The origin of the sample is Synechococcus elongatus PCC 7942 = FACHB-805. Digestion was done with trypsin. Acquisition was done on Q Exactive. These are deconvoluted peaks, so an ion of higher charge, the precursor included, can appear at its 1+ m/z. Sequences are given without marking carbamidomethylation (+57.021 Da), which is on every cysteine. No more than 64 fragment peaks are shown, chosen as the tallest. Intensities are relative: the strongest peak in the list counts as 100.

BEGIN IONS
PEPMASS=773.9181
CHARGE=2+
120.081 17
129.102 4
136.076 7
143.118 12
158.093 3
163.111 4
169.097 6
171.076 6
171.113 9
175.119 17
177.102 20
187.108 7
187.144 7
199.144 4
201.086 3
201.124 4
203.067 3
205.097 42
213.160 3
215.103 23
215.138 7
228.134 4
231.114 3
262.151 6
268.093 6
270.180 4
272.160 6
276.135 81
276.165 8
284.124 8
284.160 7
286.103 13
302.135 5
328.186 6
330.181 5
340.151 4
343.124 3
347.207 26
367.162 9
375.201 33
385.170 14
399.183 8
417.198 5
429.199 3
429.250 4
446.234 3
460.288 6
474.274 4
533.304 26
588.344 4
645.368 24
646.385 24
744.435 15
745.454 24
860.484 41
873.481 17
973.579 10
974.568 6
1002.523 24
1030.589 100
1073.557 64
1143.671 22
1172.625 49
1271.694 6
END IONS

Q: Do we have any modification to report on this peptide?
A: None.

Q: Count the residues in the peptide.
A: 15 residues in total.

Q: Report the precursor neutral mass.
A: 1545.822 Da, i.e. (m/z − 1.00728) × 2.

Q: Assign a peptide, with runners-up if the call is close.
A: GFAVVAEEVGQLATR - firm

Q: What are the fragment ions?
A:
imm(F) 120.081
internal AV-CO 143.118
y_1-NH3 158.093
internal AV 171.113
y_1 175.119
a_2 177.102
internal VV 199.144
internal AE 201.086
b_2 205.097
internal AVV 270.180
b_3 276.135
y_2 276.165
y_3-NH3 330.181
y_3 347.207
b_4 375.201
internal VAEE 429.199
y_4 460.288
b_5 474.274
y_5 588.344
y_6 645.368
y_7 744.435
y_8 873.481
y_9 1002.523
y_10 1073.557
y_11 1172.625
y_12 1271.694

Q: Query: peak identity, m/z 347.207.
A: m/z 347.207: y_3, the last 3 residues (ATR), charge 1+.

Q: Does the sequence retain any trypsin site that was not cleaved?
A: No, none.

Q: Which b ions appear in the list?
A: b2, b3, b4 and b5.

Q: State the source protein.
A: Methyl-accepting chemotaxis sensory transducer with phytochrome sensor (Synpcc7942_0858, Q31PY1), residues 1266 to 1280; number of other genes with the same peptide: 1.